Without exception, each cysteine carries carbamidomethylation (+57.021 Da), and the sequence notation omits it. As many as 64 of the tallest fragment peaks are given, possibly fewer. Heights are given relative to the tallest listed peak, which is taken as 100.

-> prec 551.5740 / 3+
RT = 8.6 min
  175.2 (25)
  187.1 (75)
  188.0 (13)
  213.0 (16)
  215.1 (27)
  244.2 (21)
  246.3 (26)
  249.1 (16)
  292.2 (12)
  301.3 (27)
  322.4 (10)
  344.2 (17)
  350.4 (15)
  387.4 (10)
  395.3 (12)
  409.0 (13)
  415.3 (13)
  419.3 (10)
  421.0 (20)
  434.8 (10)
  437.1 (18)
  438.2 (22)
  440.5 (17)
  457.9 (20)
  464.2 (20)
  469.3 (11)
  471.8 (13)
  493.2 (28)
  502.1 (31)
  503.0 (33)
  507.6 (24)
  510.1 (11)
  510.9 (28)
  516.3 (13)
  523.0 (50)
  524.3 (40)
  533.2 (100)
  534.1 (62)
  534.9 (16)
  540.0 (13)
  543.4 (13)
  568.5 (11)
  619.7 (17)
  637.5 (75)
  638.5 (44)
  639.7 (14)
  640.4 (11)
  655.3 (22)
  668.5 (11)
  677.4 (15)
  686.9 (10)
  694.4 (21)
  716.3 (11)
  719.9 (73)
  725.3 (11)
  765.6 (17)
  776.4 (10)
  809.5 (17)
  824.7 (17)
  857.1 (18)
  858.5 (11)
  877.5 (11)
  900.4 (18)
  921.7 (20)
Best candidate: TLECDDECRVEAR (99%)
PTMs: only the fixed ones
Precursor mass error: +4.3 ppm
Intensity explained: 19%
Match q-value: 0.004
Precursor neutral mass: 1651.700 Da
Peak identities: 175.2 is y1; 187.1 is a2; 215.1 is b2; 246.3 is y2; 344.2 is b3; 655.3 is y10^2+; 719.9 is y11^2+; 776.4 is y12^2+

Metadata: Origin (species): Bombyx mori. Recorded for this sample: strain: BmN4; material: cell lysate; extract: anti-Ago3 immunoprecipitate. The sample was digested using trypsin. The instrument in this experiment was LTQ Orbitrap Velos; ions were fragmented by CID. The fragment scans are low resolution (about ±0.5 m/z).